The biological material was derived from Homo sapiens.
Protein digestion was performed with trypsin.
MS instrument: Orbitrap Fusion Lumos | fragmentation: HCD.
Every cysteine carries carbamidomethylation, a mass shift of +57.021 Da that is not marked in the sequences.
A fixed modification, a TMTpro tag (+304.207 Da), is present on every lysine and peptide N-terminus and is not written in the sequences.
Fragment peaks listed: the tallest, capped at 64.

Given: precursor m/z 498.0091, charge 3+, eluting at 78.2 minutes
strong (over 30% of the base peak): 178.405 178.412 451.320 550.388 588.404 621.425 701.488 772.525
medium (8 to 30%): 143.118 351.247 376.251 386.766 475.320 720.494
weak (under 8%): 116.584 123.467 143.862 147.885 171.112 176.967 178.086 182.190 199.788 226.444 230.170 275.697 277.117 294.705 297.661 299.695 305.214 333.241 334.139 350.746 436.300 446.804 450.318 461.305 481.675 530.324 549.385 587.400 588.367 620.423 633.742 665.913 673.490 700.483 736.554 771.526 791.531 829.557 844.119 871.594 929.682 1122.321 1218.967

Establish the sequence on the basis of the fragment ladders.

For precursor m/z 498.0091 and charge 3+: neutral mass 1491.005 Da.

From the C-terminus, the y series, with water plus one proton (19.018) as its origin:
y1 451.320: +432.302 = K(+304.21)
y2 550.388: +99.068 = V
y3 621.425: +71.037 = A
y4 720.494: +99.069 = V
y5 791.531: +71.037 = A
Gap from the last y ion to MH+: 700.48 = a stretch that the mass alone does not identify

Take a proton (1.007) as the start and read the b series from the N-terminus:
b1 376.251: +375.244 = A with the terminal +304.21
b2 475.320: +99.069 = V
b3 588.404: +113.084 = L/I
b4 701.488: +113.084 = L/I
b5 772.525: +71.037 = A
b6 871.594: +99.069 = V
Remainder from the last b ion to MH+ minus water: 602.41 = a stretch that the mass alone does not identify

Peptide matched to the spectrum: AVLLAVAVK, computed mass 1491.005 Da. Note that the steps do not separate L from I.

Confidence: near certain
Annotated peaks: 451.320 is y1, 550.388 is y2, 275.697 is y2^2, 621.425 is y3, 720.494 is y4, 791.531 is y5, 376.251 is b1, 475.320 is b2, 588.404 is b3, 701.488 is b4, 772.525 is b5, 871.594 is b6, 673.490 is a4, 143.118 is internal AV-CO, 171.112 is internal AV, 305.214 is cleaved tag